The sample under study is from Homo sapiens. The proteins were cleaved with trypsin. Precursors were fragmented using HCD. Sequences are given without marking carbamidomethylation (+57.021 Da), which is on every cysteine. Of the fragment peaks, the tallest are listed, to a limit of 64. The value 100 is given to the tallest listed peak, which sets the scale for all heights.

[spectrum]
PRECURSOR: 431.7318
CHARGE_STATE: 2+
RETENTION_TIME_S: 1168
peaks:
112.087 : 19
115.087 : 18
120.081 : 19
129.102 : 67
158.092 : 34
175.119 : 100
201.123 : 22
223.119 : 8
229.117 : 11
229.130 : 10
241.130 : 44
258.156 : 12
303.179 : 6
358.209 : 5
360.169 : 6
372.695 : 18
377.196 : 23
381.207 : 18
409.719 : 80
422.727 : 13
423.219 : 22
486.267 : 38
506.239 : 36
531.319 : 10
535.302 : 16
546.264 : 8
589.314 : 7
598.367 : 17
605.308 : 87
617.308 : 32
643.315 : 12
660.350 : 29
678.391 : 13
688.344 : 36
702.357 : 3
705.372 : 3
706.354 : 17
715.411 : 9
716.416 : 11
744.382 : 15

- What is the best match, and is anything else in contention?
  TRVEMAR (very high, 99%)

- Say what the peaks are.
  112.087: imm. R-17, 158.092: y1-17, 175.119: y1, 201.123: int. VE-28, 229.117: int. VE, 229.130: y2-17, 241.130: b2-17, 258.156: b2, 360.169: y3-17, 372.695: y6-17^2, 377.196: y3, 381.207: y6^2, 422.727: prec-18^2, 423.219: prec-17^2, 486.267: b4, 506.239: y4, 589.314: a5, 605.308: y5, 617.308: b5, 660.350: a6, 688.344: b6, 744.382: y6-17

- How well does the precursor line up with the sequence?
  m/z (calc) = 431.7318; error = 0.0 ppm.

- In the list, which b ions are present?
  b2, b4, b5 and b6.